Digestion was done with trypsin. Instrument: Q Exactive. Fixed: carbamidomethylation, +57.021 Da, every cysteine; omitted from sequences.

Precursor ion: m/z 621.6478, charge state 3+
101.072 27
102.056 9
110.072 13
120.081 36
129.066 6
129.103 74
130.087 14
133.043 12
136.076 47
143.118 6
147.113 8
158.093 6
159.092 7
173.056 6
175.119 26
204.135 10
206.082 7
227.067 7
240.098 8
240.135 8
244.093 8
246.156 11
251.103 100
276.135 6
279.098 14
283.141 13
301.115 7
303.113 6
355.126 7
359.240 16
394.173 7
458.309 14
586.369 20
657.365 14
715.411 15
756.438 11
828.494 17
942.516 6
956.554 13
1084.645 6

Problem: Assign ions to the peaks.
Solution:
101.072  Q immonium
102.056  E immonium
136.076  Y immonium
158.093  y1-17
175.119  y1
244.093  int DQ
246.156  y2
251.103  a2
279.098  b2
359.240  y3
458.309  y4
586.369  y5
715.411  y6
828.494  y7
956.554  y8
1084.645  y9

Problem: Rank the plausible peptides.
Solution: DYEDQQKQLEQVIAR 99%

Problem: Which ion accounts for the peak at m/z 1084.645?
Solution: The ion y9 gives the peak at m/z 1084.645; it corresponds to the last 9 residues (KQLEQVIAR), charge 1+.